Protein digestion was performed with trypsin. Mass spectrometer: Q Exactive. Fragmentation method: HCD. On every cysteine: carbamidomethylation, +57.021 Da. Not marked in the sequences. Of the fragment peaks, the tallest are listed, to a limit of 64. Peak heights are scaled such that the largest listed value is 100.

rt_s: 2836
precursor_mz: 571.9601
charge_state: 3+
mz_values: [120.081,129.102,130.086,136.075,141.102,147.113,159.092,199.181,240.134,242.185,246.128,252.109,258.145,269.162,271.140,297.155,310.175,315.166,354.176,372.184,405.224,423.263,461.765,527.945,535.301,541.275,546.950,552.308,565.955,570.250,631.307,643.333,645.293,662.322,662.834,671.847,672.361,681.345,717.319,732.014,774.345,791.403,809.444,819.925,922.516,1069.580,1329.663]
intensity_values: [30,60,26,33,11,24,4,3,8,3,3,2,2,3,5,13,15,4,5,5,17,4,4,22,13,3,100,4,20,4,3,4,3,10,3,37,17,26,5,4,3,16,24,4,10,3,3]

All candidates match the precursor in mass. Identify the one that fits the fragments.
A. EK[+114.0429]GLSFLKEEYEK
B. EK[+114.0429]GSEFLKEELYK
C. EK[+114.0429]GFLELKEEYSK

Answer: B
Matched b and y ions stand at 5 for A, 15 for B and 4 for C.

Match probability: 99%
Labelled peaks:
147.11 y1
310.18 y2
423.26 y3
552.31 y4
681.35 y5
809.44 y6
405.22 y6^2
922.52 y7
461.77 y7^2
1069.58 y8
535.30 y8^2
643.33 y10^2
671.85 y11^2
372.18 b2
645.29 b5
129.10 y1-18
130.09 y1-17
662.83 y11-18^2
354.18 b2-18
774.35 b6-18
565.96 p-18^3
240.13 internal KE-18
242.19 internal LK
258.15 internal KE
120.08 F immonium
136.08 Y immonium